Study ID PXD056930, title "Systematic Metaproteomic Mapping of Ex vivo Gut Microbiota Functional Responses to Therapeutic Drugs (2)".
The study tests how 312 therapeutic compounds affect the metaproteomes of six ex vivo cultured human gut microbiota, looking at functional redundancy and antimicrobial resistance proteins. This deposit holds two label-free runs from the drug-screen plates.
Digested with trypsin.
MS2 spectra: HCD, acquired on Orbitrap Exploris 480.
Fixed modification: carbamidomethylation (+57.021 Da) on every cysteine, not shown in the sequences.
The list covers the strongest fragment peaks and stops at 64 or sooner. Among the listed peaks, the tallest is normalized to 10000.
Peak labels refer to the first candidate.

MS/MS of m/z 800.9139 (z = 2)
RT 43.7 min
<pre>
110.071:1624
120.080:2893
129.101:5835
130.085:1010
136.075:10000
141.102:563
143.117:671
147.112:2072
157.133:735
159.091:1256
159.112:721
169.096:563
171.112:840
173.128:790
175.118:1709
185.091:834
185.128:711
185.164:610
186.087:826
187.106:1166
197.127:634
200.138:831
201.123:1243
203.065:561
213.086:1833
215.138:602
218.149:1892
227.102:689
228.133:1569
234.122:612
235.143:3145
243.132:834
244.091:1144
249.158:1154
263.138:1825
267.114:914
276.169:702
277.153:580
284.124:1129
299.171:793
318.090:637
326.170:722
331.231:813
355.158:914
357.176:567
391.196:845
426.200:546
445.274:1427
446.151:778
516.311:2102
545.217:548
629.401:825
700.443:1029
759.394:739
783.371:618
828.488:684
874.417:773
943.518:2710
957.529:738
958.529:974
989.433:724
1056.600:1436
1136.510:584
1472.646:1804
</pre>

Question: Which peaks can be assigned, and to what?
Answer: 129.101 (y1-H2O), 943.518 (y9), 516.311 (y5), 147.112 (y1), 218.149 (y2), 1056.600 (y10), 445.274 (y4), 201.123 (y2-NH3), 187.106 (b2), 284.124 (b3-H2O), 130.085 (y1-NH3), 200.138 (y2-H2O), 629.401 (y6), 331.231 (y3), 299.171 (int. IAN), 446.151 (int. SDDQ), 159.112 (a2), 828.488 (y8), 318.090 (int. SDD), 357.176 (int. DQL), 169.096 (b2-H2O), 545.217 (b5)

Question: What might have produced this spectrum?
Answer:
  VSDDQLDQAIANIAK, probability 99%

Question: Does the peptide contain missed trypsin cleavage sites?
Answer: Missed cleavages: none.

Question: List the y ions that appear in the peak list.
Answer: y1, y2, y3, y4, y5, y6, y8, y9 and y10.